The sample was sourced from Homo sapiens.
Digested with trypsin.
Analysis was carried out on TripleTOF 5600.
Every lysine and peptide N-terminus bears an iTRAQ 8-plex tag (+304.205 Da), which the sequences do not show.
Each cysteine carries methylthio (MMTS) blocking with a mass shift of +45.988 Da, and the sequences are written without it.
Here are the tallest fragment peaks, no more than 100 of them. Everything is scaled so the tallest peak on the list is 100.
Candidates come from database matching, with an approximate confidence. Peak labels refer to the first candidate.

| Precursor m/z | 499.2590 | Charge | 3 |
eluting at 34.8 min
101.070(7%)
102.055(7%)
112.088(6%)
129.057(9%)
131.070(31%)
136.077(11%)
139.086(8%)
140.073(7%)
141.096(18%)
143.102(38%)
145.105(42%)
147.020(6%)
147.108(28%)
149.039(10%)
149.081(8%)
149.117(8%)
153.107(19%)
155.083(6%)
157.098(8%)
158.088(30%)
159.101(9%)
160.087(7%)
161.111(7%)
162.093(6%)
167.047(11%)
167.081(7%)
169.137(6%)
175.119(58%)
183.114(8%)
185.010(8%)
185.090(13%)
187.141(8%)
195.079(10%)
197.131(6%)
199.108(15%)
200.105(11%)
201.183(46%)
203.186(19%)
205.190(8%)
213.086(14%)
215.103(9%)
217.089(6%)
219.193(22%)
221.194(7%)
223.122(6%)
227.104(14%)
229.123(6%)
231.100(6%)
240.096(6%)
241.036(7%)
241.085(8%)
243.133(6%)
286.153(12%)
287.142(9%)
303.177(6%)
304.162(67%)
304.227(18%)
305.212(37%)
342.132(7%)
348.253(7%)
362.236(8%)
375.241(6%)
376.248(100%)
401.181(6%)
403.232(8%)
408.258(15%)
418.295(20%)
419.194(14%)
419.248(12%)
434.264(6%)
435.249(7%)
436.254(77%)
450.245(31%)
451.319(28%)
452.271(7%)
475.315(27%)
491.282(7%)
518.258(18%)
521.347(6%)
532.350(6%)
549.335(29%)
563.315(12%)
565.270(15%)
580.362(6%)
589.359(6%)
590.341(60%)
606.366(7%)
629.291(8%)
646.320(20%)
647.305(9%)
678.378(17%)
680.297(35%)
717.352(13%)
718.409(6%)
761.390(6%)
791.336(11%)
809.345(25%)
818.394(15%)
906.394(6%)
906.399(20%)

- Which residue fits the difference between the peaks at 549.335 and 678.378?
  Measured gap 129.043 versus residue mass 129.043: a match to glutamate (E).

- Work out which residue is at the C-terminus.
  Residue: arginine (R).

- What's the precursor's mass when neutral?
  Evaluating 3 × (m/z − 1.00728) gives 1494.755 Da.

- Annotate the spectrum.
  101.070 [imm. Q], 102.055 [imm. E], 112.088 [imm. R-NH3], 175.119 [y1], 286.153 [y2-H2O], 304.162 [y2], 305.212 [whole tag], 401.181 [y3-H2O], 408.258 [a1], 419.194 [y3], 436.254 [b1], 518.258 [y4], 521.347 [a2], 549.335 [b2], 629.291 [y5-NH3], 646.320 [y5], 678.378 [b3], 717.352 [y6], 818.394 [y7]

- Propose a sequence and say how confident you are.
  MIETAQVDER (confidence 90%)

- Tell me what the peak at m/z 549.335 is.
  Ion: b2. m/z: 549.335. Corresponds to the first 2 residues (MI), charge 1+.

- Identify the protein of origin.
  Ras-related protein Rab-21 (RAB21, Q9UL25), residues 180 to 189.